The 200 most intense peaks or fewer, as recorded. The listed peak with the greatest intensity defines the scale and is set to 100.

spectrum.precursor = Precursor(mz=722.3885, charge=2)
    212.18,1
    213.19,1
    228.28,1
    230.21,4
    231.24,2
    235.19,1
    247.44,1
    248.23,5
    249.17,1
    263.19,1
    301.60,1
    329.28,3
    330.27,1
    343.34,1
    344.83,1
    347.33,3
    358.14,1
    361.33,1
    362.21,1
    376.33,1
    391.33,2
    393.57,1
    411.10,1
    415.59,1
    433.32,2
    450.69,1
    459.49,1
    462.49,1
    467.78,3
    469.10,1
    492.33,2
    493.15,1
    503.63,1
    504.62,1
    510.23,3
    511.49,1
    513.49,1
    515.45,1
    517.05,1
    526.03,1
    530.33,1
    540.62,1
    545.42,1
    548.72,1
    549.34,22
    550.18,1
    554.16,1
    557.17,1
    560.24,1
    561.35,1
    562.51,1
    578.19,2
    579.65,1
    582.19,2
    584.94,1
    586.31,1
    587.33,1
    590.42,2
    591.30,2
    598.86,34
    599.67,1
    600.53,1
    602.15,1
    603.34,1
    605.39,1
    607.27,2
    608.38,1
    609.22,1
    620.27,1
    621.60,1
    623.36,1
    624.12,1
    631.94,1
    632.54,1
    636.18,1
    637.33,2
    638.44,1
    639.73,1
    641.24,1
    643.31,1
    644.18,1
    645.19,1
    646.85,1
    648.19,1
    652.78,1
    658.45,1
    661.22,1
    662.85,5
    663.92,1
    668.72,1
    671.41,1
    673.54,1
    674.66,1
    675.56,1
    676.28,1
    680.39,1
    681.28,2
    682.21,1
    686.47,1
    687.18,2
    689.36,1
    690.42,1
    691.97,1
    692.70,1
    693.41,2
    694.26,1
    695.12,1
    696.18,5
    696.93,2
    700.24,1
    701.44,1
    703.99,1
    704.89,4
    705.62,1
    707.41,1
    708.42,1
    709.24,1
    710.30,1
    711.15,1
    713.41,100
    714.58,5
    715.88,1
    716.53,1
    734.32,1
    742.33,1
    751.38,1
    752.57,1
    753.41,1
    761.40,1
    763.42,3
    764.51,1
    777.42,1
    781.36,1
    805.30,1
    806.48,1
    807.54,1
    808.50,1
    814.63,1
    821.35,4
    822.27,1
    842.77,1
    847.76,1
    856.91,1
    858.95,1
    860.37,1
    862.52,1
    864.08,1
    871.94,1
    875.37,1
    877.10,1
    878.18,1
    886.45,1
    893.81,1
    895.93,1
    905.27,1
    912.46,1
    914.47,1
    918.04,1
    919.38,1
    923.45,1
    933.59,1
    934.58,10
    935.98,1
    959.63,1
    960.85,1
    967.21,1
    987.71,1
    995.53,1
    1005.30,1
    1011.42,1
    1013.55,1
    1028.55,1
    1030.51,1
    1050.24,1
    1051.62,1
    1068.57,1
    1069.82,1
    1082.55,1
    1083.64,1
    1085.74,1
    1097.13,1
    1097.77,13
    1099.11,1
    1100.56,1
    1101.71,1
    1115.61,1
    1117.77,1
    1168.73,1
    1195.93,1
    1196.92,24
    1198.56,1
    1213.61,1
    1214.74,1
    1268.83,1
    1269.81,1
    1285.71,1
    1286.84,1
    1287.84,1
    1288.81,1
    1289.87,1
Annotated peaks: 248.23 y2 +QT, 347.33 y3 +V, 510.23 y4 +Y, 693.41 b4, 821.35 b5 +Q, 934.58 b6 +L, 1097.77 b7 +Y, 1196.92 b8 +V, 230.21 y2-H2O, 329.28 y3-H2O, 713.41 precursor-H2O^2, 694.26 b4 isotope, 822.27 b5 isotope
Assignment: [+229.1629]-QTAYQLYVQT
Match probability: 0.99
Elemental formula: C63[13C]4H103N14[15N]O20; Matched intensity: 45%; Protein: Response regulator (PAPYR_5557, A0ABQ8UH70); Residues: 2710-2719; Observed mass: 1442.762 Da; Termini: one end was not made by the enzyme; Order not fixed by the main ion series: Q1-Y4, Q9-T10

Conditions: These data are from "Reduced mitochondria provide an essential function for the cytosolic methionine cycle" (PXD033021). The sample analysed here came from Paratrimastix pyriformis. Sample details: material: cells; tmt channels: differential centrifugation subcellular fractions (LOPIT). Protease for the digest: trypsin. Fragmentation: CID; instrument: Orbitrap Fusion. Low-resolution MS/MS; allow 0.5 m/z on fragment masses.